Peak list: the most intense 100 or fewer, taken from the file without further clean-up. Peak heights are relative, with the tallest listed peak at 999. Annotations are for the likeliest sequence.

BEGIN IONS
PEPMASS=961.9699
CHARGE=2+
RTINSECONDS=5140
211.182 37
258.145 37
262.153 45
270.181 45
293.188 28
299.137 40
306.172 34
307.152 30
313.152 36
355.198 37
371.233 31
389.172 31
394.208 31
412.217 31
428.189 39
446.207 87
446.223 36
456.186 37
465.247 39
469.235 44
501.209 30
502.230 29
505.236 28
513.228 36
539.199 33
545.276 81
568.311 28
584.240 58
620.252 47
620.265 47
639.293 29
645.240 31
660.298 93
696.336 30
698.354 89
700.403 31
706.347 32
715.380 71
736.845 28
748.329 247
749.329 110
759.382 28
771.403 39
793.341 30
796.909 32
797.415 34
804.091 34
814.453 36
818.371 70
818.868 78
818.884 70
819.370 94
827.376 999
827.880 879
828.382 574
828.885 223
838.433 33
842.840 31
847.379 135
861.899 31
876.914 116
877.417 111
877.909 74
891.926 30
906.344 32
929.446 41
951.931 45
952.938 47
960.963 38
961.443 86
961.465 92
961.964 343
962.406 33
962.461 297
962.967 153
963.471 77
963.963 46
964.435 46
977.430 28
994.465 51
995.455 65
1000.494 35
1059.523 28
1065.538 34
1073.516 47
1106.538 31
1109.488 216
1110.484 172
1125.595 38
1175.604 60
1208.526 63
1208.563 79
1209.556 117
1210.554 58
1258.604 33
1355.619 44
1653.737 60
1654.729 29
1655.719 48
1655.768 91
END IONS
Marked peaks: 262.153 y2 +SR | 505.236 y4 +NE | 620.265 y5 +D | 748.329 y6 +Q | 847.379 y7 +V | 994.465 y8 +F | 1109.488 y9 +D | 1208.563 y10 +V | 1355.619 y11 +F | 1653.737 y14 +PSN | 827.376 y14++ | 876.914 y15++ +V | 270.181 b3 +GLV | 568.311 b6 +PSN | 715.380 b7 +F | 814.453 b8 +V | 1175.604 b11 +DFV | 977.430 y8-NH3 | 818.371 y14-H2O++ | 818.868 y14-NH3++ | 698.354 b7-NH3 | 1059.523 b10-NH3 | 961.964 prec++ | 299.137 internal PSN | 446.207 internal PSNF | 545.276 internal PSNFV | 660.298 internal PSNFVD | 749.329 y6 isotope | 819.370 y14-NH3++ isotope | 827.880 y14++ isotope | 828.382 y14++ 2nd isotope | 828.885 y14++ 3rd isotope | 877.417 y15++ isotope | 962.461 prec++ isotope | 962.967 prec++ 2nd isotope | 963.471 prec++ 3rd isotope | 1110.484 y9 isotope | 1209.556 y10 isotope | 1210.554 y10 2nd isotope | 1654.729 y14 isotope | 1655.719 y14 2nd isotope
What it could be:
- GLVPSNFVDFVQDNESR, 99%
Mods: none
Elemental formula: C84H127N23O29
Theoretical neutral mass: 1921.9170 Da
Mass error: +4.3 ppm
Explained intensity: 72%
Bonds covered: 11 of 16
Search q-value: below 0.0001
Protein's organism: Homo sapiens
Precursor neutral mass: 1921.925 Da
Residues whose order the peaks leave open: G1-L2, P4-N6, N14-E15, S16-R17

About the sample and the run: Organism: Homo sapiens. Experimental condition: material: cerebral cortex; clinical group: chronic traumatic encephalopathy; extract: sarkosyl-insoluble fraction. Protease used: trypsin. Data acquired on timsTOF Pro.